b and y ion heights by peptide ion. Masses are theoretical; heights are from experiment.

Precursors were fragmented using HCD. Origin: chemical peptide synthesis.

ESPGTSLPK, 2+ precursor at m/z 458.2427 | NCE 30
	147.11 Th / 5.73 (y1)
	217.08 Th / 3.56 (b2)
	244.17 Th / 19.97 (y2)
	350.21 Th / 100.00 (y7++)
	357.25 Th / 1.90 (y3)
	393.72 Th / 1.91 (y8++)
	444.28 Th / 4.20 (y4)
	545.33 Th / 5.34 (y5)
	602.35 Th / 20.95 (y6)
	699.40 Th / 23.85 (y7)
	786.44 Th / 0.83 (y8)

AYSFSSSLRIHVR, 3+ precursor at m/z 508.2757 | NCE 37
	175.12 Th / 31.86 (y1)
	235.11 Th / 20.94 (b2)
	274.19 Th / 3.74 (y2)
	322.14 Th / 3.97 (b3)
	397.26 Th / 0.85 (y6++)
	411.25 Th / 5.32 (y3)
	440.78 Th / 2.89 (y7++)
	484.29 Th / 4.65 (y8++)
	524.33 Th / 5.55 (y4)
	527.81 Th / 24.02 (y9++)
	601.34 Th / 22.62 (y10++)
	644.86 Th / 100.00 (y11++)
	726.39 Th / 7.50 (y12++)

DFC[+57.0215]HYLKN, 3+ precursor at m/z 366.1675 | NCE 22
	133.06 Th / 16.49 (y1)
	261.16 Th / 11.62 (y2)
	263.10 Th / 4.05 (b2)
	269.16 Th / 1.75 (y4++)
	337.68 Th / 14.90 (y5++)
	374.24 Th / 6.06 (y3)
	417.70 Th / 100.00 (y6++)
	482.72 Th / 3.09 (b7++)
	491.23 Th / 17.98 (y7++)
	537.30 Th / 8.34 (y4)
	674.36 Th / 1.87 (y5)

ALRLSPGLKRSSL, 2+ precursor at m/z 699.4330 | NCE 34
	132.10 Th / 43.80 (y1)
	185.13 Th / 43.53 (b2)
	219.13 Th / 46.75 (y2)
	341.23 Th / 79.44 (b3)
	429.26 Th / 15.27 (y8++)
	454.31 Th / 12.41 (b4)
	462.27 Th / 14.04 (y4)
	472.78 Th / 8.37 (y9++)
	541.35 Th / 48.36 (b5)
	546.85 Th / 56.79 (b10++)
	590.36 Th / 23.75 (y5)
	590.37 Th / 23.75 (b11++)
	607.37 Th / 20.21 (y11++)
	633.89 Th / 37.62 (b12++)
	663.91 Th / 6.49 (y12++)
	695.42 Th / 20.74 (b7)
	760.47 Th / 9.36 (y7)
	808.50 Th / 57.32 (b8)
	857.52 Th / 100.00 (y8)
	936.60 Th / 31.27 (b9)
	944.55 Th / 87.50 (y9)
	1057.64 Th / 71.39 (y10)

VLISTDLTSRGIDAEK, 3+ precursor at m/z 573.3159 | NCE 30
	147.11 Th / 7.35 (y1)
	213.16 Th / 26.68 (b2)
	276.16 Th / 1.87 (y2)
	326.24 Th / 1.47 (b3)
	347.19 Th / 8.74 (y3)
	462.22 Th / 1.54 (y4)
	488.76 Th / 0.86 (y9++)
	545.30 Th / 8.30 (y10++)
	602.81 Th / 3.77 (y11++)
	632.33 Th / 1.52 (y6)
	653.34 Th / 15.05 (y12++)
	696.85 Th / 75.83 (y13++)
	753.39 Th / 100.00 (y14++)
	809.94 Th / 14.04 (y15++)
	875.46 Th / 1.63 (y8)
	976.51 Th / 3.29 (y9)
	1089.59 Th / 0.80 (y10)
	1204.62 Th / 1.55 (y11)
	1305.66 Th / 0.79 (y12)
	1392.70 Th / 0.87 (y13)

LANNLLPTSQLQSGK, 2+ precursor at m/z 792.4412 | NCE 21
	147.11 Th / 2.61 (y1)
	204.13 Th / 2.76 (y2)
	291.17 Th / 2.33 (y3)
	299.17 Th / 2.38 (b3)
	413.21 Th / 3.76 (b4)
	526.30 Th / 20.64 (b5)
	639.38 Th / 22.63 (b6)
	700.38 Th / 3.40 (y13++)
	945.50 Th / 100.00 (y9)
	1058.58 Th / 23.14 (y10)
	1171.67 Th / 6.09 (y11)